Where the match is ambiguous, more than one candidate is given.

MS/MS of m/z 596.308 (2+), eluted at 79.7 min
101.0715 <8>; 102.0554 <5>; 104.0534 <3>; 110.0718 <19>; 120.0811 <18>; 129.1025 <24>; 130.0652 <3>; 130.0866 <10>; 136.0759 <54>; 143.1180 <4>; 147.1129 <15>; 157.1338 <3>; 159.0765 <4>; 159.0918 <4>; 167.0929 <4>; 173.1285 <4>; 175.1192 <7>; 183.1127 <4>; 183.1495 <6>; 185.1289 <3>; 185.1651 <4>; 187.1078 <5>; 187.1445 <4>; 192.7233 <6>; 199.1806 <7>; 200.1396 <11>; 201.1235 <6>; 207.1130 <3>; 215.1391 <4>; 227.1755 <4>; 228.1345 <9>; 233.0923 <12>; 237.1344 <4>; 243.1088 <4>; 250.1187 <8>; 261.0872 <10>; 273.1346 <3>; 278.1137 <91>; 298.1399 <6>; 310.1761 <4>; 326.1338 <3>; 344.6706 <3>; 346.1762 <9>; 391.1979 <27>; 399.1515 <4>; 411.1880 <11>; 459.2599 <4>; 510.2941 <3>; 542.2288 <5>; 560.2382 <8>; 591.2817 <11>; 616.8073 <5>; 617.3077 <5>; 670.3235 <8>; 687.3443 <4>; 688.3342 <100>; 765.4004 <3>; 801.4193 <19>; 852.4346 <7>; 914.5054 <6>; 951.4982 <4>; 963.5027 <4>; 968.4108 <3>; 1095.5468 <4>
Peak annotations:
104.0534 → imm(M)
129.1025 → y1-H2O
130.0866 → y1-NH3
136.0759 → imm(Y)
147.1129 → y1
199.1806 → internal-IL-CO
200.1396 → internal-NI-CO
227.1755 → internal-IL
228.1345 → internal-NI
250.1187 → a2
261.0872 → b2-NH3
278.1137 → b2
344.6706 → y6(2+)
391.1979 → b3
411.1880 → internal-PPTN[Deamidated]
542.2288 → internal-PPTN[Deamidated]M
591.2817 → y5
670.3235 → y6-H2O
688.3342 → y6
801.4193 → y7
914.5054 → y8
Peptide: YNILPPTN[Deamidated]MK (0.99)
Chemical formula: C54H86N12O16S | Monoisotopic mass: 1190.6005 Da | Explained intensity: 65% | Source protein: Alpha-2-macroglobulin-like protein 1 (A2ML1, A8K2U0) | Position in protein: 1316-1325 | Precursor neutral mass: 1190.601 Da | Order not fixed by the main ion series: Y1-N2, P6-M9

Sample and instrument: The material is from Homo sapiens. Conditions of this sample: material: saliva; clinical group: healthy; fraction: 6. Peptides were produced with trypsin as the protease. Fragmented using HCD.